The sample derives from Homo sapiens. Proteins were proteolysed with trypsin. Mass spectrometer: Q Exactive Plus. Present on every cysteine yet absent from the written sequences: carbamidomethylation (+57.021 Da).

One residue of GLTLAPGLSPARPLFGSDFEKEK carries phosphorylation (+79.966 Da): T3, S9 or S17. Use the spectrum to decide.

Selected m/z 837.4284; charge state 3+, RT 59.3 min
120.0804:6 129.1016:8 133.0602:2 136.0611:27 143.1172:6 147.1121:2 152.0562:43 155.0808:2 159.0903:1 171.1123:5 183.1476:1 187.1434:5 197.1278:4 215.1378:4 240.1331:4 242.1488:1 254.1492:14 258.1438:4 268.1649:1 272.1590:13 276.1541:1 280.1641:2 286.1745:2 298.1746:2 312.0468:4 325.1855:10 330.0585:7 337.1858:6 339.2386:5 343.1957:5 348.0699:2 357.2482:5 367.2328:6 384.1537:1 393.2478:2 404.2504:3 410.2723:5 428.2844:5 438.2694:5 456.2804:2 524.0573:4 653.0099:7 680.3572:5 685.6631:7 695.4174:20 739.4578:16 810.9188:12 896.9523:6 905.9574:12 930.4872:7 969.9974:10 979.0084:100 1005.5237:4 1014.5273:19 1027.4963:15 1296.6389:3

The fragment evidence, b3+ at 272.1590 and b5+ at 456.2804, agrees with S9 but not with T3. Judged by y14++ at 810.9188 and y11+ at 1296.6389, the fit is to S9 and not to S17. S9 carries the modification: GLTLAPGLS(ph)PARPLFGSDFEKEK.

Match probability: 99%
Peak annotations:
  147.1121 y1+
  276.1541 y2+
  404.2504 y3+
  680.3572 y5+
  1296.6389 y11+
  810.9188 y14++
  171.1123 b2+
  272.1590 b3+
  456.2804 b5+
  129.1016 y1-H2O+
  258.1438 y2-H2O+
  930.4872 y17-H3PO4++
  979.0084 y18-H3PO4++
  1014.5273 y19-H3PO4++
  254.1492 b3-H2O+
  367.2328 b4-H2O+
  438.2694 b5-H2O+
  143.1172 a2+
  428.2844 a5+
  155.0808 PG internal
  187.1434 LT-CO internal
  197.1278 LT-H2O internal
  215.1378 LT internal
  268.1649 PGL internal
  286.1745 TLA internal
  120.0804 immonium F